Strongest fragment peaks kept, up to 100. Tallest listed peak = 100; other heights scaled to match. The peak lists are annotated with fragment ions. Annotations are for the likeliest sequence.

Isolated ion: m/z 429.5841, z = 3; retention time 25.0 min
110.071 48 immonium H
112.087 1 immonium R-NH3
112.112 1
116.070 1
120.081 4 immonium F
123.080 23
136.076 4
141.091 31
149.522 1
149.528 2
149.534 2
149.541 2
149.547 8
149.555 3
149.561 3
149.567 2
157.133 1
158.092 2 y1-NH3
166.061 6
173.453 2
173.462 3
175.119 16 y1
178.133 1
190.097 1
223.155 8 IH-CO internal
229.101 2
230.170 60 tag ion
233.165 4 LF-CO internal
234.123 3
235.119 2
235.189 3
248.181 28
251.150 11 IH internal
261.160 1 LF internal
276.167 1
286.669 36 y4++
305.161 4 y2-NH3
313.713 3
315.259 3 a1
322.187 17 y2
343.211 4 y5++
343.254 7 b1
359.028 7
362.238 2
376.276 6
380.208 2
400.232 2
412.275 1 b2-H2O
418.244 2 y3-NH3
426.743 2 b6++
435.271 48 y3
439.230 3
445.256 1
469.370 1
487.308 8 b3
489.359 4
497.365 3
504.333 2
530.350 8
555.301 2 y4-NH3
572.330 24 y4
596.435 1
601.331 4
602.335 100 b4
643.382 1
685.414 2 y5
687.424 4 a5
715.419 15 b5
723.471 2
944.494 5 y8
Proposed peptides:
  (tmt)-LSGDIHLFR (0.99)
PTMs: a TMT 6/10/11-plex tag on the N-terminus
Mass error: -3.2 ppm
Explained intensity: 70%
Bond coverage: 7 of 8
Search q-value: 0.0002
Protein: Protein FAM81B (FAM81B, Q96LP2)
Position in protein: 227-235
Species: Homo sapiens
Residues whose order the peaks leave open: S2-G3

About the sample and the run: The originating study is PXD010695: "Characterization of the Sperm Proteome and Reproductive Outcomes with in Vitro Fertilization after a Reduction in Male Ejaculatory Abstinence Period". The sample is from Homo sapiens. Sample conditions: material: sperm from semen; clinical group: normal. Digested with trypsin. Fragment spectra were generated by HCD and measured on Orbitrap Fusion.